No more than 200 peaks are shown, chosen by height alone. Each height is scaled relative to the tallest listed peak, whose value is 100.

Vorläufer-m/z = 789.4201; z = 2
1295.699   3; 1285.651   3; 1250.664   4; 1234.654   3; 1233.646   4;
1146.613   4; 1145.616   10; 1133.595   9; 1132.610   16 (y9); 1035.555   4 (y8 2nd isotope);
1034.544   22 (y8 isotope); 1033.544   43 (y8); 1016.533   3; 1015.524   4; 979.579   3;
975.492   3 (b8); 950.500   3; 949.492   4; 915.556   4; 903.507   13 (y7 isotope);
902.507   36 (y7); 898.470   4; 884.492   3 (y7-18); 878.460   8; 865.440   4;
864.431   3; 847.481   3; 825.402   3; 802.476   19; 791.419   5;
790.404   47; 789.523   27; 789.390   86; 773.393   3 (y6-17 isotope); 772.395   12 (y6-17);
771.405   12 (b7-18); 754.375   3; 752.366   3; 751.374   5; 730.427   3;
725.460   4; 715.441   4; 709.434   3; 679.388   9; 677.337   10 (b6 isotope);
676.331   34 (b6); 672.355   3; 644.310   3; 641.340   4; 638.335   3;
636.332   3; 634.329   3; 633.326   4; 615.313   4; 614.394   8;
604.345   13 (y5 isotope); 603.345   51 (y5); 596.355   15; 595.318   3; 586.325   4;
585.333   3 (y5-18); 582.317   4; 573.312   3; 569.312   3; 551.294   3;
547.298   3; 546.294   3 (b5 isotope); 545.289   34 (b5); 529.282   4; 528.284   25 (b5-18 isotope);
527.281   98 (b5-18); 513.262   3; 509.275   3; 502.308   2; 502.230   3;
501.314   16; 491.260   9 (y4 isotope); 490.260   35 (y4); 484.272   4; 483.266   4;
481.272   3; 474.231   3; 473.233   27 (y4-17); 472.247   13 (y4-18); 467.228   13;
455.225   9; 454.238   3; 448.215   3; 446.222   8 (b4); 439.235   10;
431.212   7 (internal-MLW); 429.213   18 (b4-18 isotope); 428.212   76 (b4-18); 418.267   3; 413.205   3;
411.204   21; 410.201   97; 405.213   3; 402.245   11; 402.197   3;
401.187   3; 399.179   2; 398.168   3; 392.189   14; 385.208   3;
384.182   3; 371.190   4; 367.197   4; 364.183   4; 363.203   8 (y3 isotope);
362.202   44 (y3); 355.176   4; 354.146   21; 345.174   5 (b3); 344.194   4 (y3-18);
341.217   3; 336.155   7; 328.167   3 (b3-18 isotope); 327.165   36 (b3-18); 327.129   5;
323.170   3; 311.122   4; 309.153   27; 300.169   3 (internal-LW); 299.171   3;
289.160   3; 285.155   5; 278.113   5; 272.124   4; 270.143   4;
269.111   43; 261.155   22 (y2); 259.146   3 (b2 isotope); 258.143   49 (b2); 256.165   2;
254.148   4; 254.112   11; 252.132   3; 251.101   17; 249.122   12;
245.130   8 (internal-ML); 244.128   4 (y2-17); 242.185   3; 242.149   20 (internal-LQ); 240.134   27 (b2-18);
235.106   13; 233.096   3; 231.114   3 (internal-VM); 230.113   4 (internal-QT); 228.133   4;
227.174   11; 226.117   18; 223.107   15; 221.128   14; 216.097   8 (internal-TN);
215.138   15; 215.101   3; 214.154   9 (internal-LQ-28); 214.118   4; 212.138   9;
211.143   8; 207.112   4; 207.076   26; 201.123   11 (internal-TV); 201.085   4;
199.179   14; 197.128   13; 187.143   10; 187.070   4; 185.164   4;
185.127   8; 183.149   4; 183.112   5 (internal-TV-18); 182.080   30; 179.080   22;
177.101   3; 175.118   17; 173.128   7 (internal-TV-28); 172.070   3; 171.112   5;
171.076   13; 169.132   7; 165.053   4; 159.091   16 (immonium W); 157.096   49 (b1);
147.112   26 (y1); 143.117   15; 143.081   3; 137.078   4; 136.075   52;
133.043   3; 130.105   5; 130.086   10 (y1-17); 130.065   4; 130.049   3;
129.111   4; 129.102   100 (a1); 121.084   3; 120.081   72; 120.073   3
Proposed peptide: [Carbamyl]-LTSTVMLWLQTNK [0.99]
PTMs: carbamylation on the N-terminus; Elemental formula: C70H116N18O21S; Calculated monoisotopic mass: 1576.8283 Da; Precursor mass error: -1.7 ppm; Bond coverage: 11 of 12; Neutral mass: 1576.826 Da

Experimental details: The sample comes from Homo sapiens. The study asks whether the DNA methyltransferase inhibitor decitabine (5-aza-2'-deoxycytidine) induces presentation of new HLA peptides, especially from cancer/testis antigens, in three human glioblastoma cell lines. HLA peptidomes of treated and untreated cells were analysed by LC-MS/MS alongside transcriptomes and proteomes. The sample: material: glioblastoma cell line cells. How were the ions fragmented? By HCD.